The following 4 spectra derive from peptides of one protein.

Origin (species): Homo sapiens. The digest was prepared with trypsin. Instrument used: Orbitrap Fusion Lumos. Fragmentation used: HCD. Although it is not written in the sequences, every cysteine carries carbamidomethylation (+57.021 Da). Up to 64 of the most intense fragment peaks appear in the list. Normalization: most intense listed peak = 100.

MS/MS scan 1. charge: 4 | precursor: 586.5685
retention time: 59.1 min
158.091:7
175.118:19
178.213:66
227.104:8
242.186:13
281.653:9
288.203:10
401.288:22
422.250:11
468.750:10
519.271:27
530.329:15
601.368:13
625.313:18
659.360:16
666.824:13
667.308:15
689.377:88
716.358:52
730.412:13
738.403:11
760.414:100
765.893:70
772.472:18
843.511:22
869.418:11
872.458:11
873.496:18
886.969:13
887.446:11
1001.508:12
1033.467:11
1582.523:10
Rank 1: LKTDIK[GG]VVDRDSEEAEIIR
Confidence: high, 98%
Interpreted peaks:
- y1, 175.118
- y2, 288.203
- y3, 401.288
- y4, 530.329
- y5, 601.368
- y6, 730.412
- y11^2+, 666.824
- y12^2+, 716.358
- y13^2+, 765.893
- y14^2+, 886.969
- b2, 242.186
- y1-17, 158.091

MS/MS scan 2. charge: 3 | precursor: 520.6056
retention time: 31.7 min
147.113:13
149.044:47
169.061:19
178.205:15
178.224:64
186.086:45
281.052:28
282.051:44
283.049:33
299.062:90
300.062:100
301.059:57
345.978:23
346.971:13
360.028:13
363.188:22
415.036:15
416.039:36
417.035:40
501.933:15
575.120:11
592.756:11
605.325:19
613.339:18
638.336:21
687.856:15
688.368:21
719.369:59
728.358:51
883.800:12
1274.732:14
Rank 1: GQVKEEGINK[GG]SEK
Confidence: high, 99%
Interpreted peaks:
- y1, 147.113
- y3, 363.188
- y4, 605.325
- y5, 719.369
- y10^2+, 638.336
- b2, 186.086
- b7, 728.358
- b2-17, 169.061

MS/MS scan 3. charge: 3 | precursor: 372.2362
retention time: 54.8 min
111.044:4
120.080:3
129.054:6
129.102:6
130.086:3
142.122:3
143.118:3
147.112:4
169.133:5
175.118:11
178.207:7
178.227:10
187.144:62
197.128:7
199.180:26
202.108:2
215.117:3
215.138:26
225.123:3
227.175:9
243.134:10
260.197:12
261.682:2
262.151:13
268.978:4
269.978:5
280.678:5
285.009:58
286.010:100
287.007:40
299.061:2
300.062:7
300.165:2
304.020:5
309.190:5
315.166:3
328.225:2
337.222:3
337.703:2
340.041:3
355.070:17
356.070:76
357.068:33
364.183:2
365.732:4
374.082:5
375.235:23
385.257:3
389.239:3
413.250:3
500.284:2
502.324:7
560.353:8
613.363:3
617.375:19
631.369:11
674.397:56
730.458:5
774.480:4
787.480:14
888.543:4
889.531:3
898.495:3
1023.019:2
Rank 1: ILTLGK[GG]LSR
Confidence: high, 99%
Interpreted peaks:
- y1, 175.118
- y2, 262.151
- y3, 375.235
- y4, 617.375
- y4^2+, 309.190
- y5, 674.397
- y5^2+, 337.703
- y6, 787.480
- y7, 888.543
- b2, 227.175
- b3, 328.225
- a2, 199.180
- internal-LGK[GG], 413.250
- internal-GK[GG]LS, 500.284

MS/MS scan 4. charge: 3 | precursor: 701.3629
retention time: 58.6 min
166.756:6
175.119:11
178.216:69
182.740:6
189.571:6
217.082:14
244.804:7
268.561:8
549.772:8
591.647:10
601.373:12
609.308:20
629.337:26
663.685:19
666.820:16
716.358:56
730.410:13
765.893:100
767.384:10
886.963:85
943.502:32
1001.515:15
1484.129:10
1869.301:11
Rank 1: TDIK[GG]VVDRDSEEAEIIR
Confidence: high, 99%
Interpreted peaks:
- y1, 175.119
- y5, 601.373
- y6, 730.410
- y10^2+, 609.308
- y11^2+, 666.820
- y12^2+, 716.358
- y13^2+, 765.893
- y14^2+, 886.963
- y14^3+, 591.647
- y15^2+, 943.502
- y15^3+, 629.337
- b2, 217.082

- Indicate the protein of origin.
  Poly [ADP-ribose] polymerase 1 (PARP1, P09874).

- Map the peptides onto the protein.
  ILTLGKLSR (395-403), GQVKEEGINKSEK (509-521), LKTDIKVVDRDSEEAEIIR (797-815), TDIKVVDRDSEEAEIIR (799-815).

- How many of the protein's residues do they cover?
  The sequence coverage is 41 of 1014 residues, equal to 4%.